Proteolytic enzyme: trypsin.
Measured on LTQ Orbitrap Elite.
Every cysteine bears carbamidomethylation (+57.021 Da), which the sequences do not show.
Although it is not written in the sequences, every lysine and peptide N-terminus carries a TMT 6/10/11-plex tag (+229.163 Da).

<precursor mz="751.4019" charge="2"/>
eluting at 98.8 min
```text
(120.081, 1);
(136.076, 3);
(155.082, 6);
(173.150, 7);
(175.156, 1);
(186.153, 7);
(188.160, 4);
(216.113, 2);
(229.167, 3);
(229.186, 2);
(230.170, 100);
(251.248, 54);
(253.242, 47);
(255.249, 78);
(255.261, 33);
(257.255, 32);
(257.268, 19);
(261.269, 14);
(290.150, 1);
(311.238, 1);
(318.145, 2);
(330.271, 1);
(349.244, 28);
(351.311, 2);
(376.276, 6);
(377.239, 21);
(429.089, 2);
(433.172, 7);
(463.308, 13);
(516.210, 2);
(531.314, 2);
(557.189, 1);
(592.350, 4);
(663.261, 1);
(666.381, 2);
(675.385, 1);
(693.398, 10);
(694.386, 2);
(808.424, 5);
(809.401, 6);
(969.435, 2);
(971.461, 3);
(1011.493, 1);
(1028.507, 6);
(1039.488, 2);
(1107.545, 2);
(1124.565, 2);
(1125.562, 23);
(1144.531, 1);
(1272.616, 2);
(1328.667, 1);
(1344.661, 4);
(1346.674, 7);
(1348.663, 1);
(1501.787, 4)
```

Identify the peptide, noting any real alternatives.
FPGYDTESK, probability 99%

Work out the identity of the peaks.
y1 at 376.276, y2 at 463.308, y3 at 592.350, y4 at 693.398, y5 at 808.424, y7 at 1028.507, y8 at 1125.562, b1 at 377.239, b3 at 531.314, b5 at 809.401, b7 at 1039.488, y4-H2O at 675.385, y8-H2O at 1107.545, a1 at 349.244, a7 at 1011.493, precursor at 1501.787, PGY internal at 318.145, PGYD internal at 433.172, PGYDTE internal at 663.261, imm F at 120.081, imm Y at 136.076, intact tag at 230.170